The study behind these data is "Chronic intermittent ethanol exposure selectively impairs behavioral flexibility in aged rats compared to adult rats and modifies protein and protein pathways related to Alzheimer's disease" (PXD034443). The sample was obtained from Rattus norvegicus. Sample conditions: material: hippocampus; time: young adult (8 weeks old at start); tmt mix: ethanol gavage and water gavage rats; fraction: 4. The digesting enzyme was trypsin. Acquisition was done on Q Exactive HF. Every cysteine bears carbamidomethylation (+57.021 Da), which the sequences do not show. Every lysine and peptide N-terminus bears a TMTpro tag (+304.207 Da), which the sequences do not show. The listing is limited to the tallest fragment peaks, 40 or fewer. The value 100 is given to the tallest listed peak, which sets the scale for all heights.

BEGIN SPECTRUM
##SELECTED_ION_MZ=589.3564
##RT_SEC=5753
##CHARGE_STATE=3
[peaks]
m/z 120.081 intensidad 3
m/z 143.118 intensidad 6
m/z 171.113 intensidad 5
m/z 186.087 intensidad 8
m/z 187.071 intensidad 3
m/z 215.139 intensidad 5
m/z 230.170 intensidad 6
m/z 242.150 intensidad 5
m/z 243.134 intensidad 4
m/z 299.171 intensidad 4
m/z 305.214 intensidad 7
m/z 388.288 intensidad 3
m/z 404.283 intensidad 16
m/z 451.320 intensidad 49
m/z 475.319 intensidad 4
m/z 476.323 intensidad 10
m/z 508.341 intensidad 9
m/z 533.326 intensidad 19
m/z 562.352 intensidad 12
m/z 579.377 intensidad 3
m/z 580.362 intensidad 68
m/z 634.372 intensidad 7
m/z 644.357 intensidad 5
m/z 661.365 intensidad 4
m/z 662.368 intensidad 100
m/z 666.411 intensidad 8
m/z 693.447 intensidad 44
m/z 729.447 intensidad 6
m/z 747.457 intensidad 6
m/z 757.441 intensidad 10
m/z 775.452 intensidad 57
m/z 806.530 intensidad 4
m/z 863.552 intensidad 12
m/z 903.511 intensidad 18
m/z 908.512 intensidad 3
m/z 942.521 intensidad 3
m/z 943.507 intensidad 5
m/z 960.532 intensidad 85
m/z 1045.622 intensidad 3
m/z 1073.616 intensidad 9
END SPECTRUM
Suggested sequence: VEELQGLLEK (very high)
PTMs: only the fixed ones
Chemical formula: C67[13C]14H138N14[15N]4O24
Error: -0.5 ppm
Matched intensity: 90%
Bond coverage: 9 of 9
Source protein: Liprin-alpha-4 (Ppfia4, Q91Z80)
Protein positions: 86-95
Species: Rattus norvegicus
Precursor neutral mass: 1765.047 Da
Interpreted peaks:
143.118 → internal GL-CO
171.113 → internal GL
186.087 → internal QG
215.139 → internal EL-CO
242.150 → internal LQ
243.134 → internal EL
299.171 → internal LQG
305.214 → whole tag
404.283 → b1
451.320 → y1
533.326 → b2
562.352 → y2-H2O
580.362 → y2
634.372 → a3
644.357 → b3-H2O
662.368 → b3
693.447 → y3
747.457 → a4
757.441 → b4-H2O
775.452 → b4
806.530 → y4
863.552 → y5
903.511 → b5
942.521 → b6-H2O
943.507 → b6-NH3
960.532 → b6
1045.622 → a7
1073.616 → b7